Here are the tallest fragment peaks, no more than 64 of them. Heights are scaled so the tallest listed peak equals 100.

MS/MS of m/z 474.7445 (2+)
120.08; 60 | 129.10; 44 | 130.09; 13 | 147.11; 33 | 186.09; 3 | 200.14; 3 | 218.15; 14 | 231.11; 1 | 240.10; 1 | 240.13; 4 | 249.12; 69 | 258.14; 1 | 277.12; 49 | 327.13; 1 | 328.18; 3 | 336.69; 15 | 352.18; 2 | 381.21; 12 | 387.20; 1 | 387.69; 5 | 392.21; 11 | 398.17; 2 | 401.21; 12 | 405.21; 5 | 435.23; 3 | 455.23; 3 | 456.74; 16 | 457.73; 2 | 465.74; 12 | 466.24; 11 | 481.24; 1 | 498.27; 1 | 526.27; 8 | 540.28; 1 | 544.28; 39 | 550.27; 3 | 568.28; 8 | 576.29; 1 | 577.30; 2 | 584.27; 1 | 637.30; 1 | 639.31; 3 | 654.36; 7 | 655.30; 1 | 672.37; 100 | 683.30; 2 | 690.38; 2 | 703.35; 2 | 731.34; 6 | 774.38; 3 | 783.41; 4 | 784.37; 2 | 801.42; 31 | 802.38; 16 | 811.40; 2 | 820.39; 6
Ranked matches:
#1 FEKYYAK | 0.99
Mass error: -0.9 ppm | Observed mass: 947.474 Da | Residues the ladder does not order: none
Peak labels:
120.08: immonium F
129.10: y1-18
130.09: y1-17
147.11: y1
200.14: y2-18
218.15: y2
240.13: EK-18 internal
249.12: a2
258.14: EK internal
277.12: b2
327.13: YY internal
328.18: y5-17(2+)
336.69: y5(2+)
381.21: y3
387.20: b3-18
392.21: y6-18(2+)
398.17: YYA internal
401.21: y6(2+)
405.21: b3
455.23: KYY internal
465.74: precursor-18(2+)
466.24: precursor-17(2+)
526.27: y4-18
540.28: a4
544.28: y4
550.27: b4-18
568.28: b4
584.27: EKYY internal
672.37: y5
703.35: a5
731.34: b5
774.38: a6
783.41: y6-18
784.37: b6-18
801.42: y6
802.38: b6

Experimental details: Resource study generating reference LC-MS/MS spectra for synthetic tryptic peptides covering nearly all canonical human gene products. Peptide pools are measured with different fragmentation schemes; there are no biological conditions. Sample conditions: run type: standard. Fragmentation was done with HCD. Sample: chemically synthesised peptides.